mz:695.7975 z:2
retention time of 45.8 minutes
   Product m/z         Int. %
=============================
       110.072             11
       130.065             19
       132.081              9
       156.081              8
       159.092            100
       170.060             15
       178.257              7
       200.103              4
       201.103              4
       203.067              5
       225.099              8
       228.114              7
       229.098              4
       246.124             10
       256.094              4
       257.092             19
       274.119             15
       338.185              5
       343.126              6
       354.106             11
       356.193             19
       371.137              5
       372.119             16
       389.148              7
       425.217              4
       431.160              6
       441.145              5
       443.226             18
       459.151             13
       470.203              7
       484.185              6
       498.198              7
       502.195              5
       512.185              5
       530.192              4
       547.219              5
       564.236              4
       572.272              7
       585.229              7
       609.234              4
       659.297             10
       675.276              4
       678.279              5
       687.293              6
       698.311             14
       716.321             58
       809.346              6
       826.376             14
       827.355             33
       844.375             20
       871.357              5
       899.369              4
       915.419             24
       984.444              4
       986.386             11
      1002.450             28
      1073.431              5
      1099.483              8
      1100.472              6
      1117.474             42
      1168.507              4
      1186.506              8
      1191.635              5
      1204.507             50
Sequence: WSDSAQGSESHSL
Estimated confidence: firm
Modified residues: none
Formula: C57H83N17O24
Calculated monoisotopic mass: 1389.5797 Da
Share of listed intensity explained: 67%
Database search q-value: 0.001
Protein: HLA class I histocompatibility antigen, alpha chain E (HLA-E, P13747)
Location: 346-358
Protein's organism: Homo sapiens
Stretches of unproven order: H11-L13
Peak identities:
immonium W	159.092
y7	716.321
y12	1204.507
y11	1117.474
y8-17	827.355
y10	1002.450
y9	915.419
y8	844.375
y3	356.193
y4	443.226
b2	274.119
y8-18	826.376
y7-18	698.311
immonium H	110.072
y6	659.297
a2	246.124
internal-SH	225.099
y12-18	1186.506
b3	389.148
y5	572.272
p-17(2+)	687.293
b3-18	371.137
y3-18	338.185
internal-SD	203.067
b5	547.219
y10-18	984.444
y4-18	425.217
b6	675.276
internal-AQ	200.103

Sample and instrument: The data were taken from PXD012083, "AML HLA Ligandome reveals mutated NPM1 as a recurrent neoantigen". Material from Homo sapiens was analysed. Conditions of this sample: clinical group: acute myeloid leukemia; extract: HLA-bound peptides (immunoprecipitation). Was there a digestion step? No, the peptides were measured without protease treatment. The technique used to fragment the peptides was HCD.